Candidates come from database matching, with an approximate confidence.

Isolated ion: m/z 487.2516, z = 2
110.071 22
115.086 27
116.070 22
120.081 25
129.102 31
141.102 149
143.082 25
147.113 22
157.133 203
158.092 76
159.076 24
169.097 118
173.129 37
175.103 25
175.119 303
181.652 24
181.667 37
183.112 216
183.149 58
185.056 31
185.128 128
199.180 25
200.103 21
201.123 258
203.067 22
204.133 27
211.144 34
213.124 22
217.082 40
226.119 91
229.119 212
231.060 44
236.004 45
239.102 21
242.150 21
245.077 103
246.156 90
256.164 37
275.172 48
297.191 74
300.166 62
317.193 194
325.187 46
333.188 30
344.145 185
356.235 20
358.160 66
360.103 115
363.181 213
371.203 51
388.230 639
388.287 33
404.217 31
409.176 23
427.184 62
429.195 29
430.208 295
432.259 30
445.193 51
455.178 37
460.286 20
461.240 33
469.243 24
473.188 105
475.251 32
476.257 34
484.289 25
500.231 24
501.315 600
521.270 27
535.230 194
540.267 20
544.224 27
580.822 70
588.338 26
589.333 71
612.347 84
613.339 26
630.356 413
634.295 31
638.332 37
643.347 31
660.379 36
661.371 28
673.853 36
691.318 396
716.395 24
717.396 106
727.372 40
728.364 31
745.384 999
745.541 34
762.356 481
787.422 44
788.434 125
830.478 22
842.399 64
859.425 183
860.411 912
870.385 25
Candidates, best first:
- LDDELAAAR (secure, 99%)
Modifications: none
Monoisotopic mass: 972.4876 Da
Intensity explained: 56%
Protein: Phenolphthiocerol/phthiocerol polyketide synthase subunit D (ppsD, P9WQE3)
Position in protein: 1306-1314
Measured neutral mass: 972.489 Da
Peak labels:
internal AA-CO 115.086
internal AA 143.082
y1-NH3 158.092
y1 175.119
a2 201.123
internal DD-CO 203.067
internal DE-CO 217.082
b2 229.119
internal DD 231.060
internal DE 245.077
y2 246.156
y3-NH3 300.166
y3 317.193
b3 344.145
internal DEL 358.160
internal DDE 360.103
y4-NH3 371.203
y4 388.230
internal DELA 429.195
a4 445.193
b4-H2O 455.178
b4 473.188
y5-NH3 484.289
y5 501.315
y6-H2O 612.347
y6 630.356
y7-H2O 727.372
y7-NH3 728.364
y7 745.384
y8-H2O 842.399
y8 860.411
Probable co-eluting peptide: IAAGALAEAGK (2+, m/z 486.28): y1 147.113, b2 185.128, y2 204.133, b3 256.164, y3 275.172, y5 475.251, y6 588.338, y8 716.395

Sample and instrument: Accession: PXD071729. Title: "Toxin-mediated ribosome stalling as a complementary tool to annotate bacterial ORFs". Taxon: Mycobacterium tuberculosis H37Rv. Enzymatic digestion was performed using trypsin. Analysis was carried out on Orbitrap Eclipse.